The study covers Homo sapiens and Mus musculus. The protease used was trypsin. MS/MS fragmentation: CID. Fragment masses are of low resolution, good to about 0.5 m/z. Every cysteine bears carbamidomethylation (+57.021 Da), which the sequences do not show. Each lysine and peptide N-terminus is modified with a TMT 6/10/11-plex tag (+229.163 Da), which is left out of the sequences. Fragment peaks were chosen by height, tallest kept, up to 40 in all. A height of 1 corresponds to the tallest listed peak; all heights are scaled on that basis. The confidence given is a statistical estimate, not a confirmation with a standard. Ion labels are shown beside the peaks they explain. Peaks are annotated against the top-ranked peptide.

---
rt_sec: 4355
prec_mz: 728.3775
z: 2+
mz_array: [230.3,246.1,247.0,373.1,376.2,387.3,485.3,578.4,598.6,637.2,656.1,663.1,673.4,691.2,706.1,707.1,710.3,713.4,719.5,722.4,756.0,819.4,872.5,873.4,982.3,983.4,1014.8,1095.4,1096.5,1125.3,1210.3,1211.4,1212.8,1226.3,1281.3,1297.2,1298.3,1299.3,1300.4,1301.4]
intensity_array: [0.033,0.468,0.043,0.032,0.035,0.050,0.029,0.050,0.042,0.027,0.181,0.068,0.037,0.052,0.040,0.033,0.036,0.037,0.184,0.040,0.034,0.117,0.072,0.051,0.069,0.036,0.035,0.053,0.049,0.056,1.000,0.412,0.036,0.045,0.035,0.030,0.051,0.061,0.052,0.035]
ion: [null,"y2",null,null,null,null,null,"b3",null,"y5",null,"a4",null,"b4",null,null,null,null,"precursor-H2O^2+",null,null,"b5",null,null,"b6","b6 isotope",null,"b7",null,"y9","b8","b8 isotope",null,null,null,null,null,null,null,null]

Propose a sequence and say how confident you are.
#1 TSCLQYLDAR - secure, 99%

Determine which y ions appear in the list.
y2, y5 and y9.